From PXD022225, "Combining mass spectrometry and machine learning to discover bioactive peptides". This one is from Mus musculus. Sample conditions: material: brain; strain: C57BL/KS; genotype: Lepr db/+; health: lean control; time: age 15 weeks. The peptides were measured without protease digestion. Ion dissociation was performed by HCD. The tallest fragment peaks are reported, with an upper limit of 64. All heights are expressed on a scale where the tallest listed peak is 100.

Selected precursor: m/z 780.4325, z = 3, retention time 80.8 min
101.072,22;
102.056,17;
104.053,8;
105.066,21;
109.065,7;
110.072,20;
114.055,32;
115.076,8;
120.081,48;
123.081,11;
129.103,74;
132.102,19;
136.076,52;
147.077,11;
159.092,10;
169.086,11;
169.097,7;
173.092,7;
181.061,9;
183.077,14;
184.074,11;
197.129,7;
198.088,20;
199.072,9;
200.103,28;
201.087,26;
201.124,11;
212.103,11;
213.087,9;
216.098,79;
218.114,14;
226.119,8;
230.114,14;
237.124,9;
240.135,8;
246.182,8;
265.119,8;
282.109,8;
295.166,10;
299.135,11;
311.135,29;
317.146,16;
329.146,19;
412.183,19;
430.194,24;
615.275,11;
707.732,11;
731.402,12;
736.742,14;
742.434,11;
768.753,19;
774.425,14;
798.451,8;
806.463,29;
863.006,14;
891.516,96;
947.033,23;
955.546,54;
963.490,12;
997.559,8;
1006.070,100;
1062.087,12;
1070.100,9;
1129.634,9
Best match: [Acetyl]-ASQTQGIQQLLQAEKRAAEKV
Chance of being right: 0.99
Theoretical neutral mass: 2338.2605 Da | Precursor mass error: +6.5 ppm | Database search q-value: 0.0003 | Protein match: V-type proton ATPase subunit G 2 (Atp6v1g2, Q9WTT4) | Organism: Mus musculus | Order not shown by the fragments: Q9-L11, Q12-E19, K20-V21
Labelled peaks: imm. Q (101.072); imm. E (102.056); b1 (114.055); a2 (173.092); b2-H2O (183.077); int. SQ-H2O (198.088); int. QA (200.103); b2 (201.087); int. QT-H2O (212.103); int. SQ (216.098); int. QT (230.114); y2 (246.182); int. SQT-H2O (299.135); b3-H2O (311.135); int. SQT (317.146); b3 (329.146); b4-H2O (412.183); b4 (430.194); b6 (615.275); y13++ (742.434); p-H2O+++ (774.425); y14++ (806.463); y15++ (863.006); y16++ (891.516); y17-NH3++ (947.033); y17++ (955.546); y18-NH3++ (997.559); y18++ (1006.070); y19++ (1070.100); y10 (1129.634)